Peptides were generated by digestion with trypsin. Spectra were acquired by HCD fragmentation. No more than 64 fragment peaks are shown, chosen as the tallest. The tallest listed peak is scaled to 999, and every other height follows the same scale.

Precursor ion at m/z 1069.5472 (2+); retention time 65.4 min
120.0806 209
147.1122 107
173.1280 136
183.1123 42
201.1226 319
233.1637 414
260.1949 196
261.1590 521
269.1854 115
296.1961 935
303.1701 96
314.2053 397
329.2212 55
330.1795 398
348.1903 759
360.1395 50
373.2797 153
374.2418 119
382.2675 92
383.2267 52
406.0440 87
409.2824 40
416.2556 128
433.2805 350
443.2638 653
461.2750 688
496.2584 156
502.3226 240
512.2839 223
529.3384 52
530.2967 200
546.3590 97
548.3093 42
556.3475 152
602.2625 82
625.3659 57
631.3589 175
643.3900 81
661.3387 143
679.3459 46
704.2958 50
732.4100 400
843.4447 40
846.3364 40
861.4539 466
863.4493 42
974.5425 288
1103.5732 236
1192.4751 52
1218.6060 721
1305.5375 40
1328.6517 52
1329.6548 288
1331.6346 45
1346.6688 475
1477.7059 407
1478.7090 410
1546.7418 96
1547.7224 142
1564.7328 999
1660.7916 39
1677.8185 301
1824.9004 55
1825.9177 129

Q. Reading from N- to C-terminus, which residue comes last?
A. Lysine (K).

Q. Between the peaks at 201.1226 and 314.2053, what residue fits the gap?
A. Delta = 113.0827; match: leucine or isoleucine (L/I) (residue mass 113.0841).

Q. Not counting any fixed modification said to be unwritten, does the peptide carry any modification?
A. No, none.

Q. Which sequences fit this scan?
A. ISIFLSMQDEIETEEIIK
Confidence in the match: almost certain

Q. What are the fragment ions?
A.
immonium F	120.0806
y1+	147.1122
a2+	173.1280
b2-H2O+	183.1123
b2+	201.1226
int IF-CO	233.1637
y2+	260.1949
int IF	261.1590
b3-H2O+	296.1961
b3+	314.2053
int SIF-H2O	330.1795
int SIF	348.1903
int ETE	360.1395
y3+	373.2797
int IFL	374.2418
a4+	433.2805
b4-H2O+	443.2638
b4+	461.2750
y4+	502.3226
b5-H2O+	556.3475
y5+	631.3589
y6+	732.4100
y7-H2O+	843.4447
y7+	861.4539
y8+	974.5425
y9+	1103.5732
y10+	1218.6060
y11-H2O+	1328.6517
y11+	1346.6688
y12+	1477.7059
y12+ M+1	1478.7090
y13-H2O+	1546.7418
y13-NH3+	1547.7224
y13+	1564.7328
y14-NH3+	1660.7916
y14+	1677.8185
y15+	1824.9004

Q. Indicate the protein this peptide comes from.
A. 5-formyltetrahydrofolate cyclo-ligase (MTHFS, P49914), residues 52 to 69.

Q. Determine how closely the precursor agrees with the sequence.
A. The calculated m/z is 1069.5505, so the error is -3.1 ppm.

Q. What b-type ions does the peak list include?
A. b2, b3 and b4.

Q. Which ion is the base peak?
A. m/z 1564.7328 is labelled y13+, which refers to the last 13 residues (SMQDEIETEEIIK), charge 1+.